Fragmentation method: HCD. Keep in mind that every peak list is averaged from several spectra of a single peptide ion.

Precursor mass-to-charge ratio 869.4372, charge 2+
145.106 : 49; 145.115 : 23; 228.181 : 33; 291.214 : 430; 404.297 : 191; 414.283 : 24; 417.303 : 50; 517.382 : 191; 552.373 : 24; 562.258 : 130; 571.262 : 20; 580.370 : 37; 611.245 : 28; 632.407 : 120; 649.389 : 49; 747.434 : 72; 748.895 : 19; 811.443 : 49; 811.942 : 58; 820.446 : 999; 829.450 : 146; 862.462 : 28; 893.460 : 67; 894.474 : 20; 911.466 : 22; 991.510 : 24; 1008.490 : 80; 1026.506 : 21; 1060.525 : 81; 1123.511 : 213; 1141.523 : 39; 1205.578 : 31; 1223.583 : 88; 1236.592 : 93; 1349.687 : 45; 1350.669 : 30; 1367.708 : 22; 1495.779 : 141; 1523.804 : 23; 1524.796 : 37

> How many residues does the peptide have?
It contains 10 residues.

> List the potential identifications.
[iTRAQ4plex]-K[iTRAQ4plex]YS[Phospho]EDDDIIK[iTRAQ4plex]
Match confidence: 0.99

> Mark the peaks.
145.106 (intact tag); 291.214 (y1); 404.297 (y2); 417.303 (b1); 517.382 (y3); 552.373 (a2); 562.258 (b7-H3PO4++); 580.370 (b2); 611.245 (b7++); 632.407 (y4); 649.389 (b3-H3PO4); 747.434 (y5); 820.446 (prec-H3PO4++); 862.462 (y6); 893.460 (b5-H3PO4); 894.474 (b5-H3PO4 iso1); 991.510 (y7); 1008.490 (b6-H3PO4); 1060.525 (y8-H3PO4); 1123.511 (b7-H3PO4); 1223.583 (y9-H3PO4); 1236.592 (b8-H3PO4); 1349.687 (b9-H3PO4); 1350.669 (b9-H3PO4 iso1)

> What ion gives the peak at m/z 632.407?
That peak, m/z 632.407, is y4: the last 4 residues (DIIK), charge 1+.

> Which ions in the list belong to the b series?
b1, b2 and b7.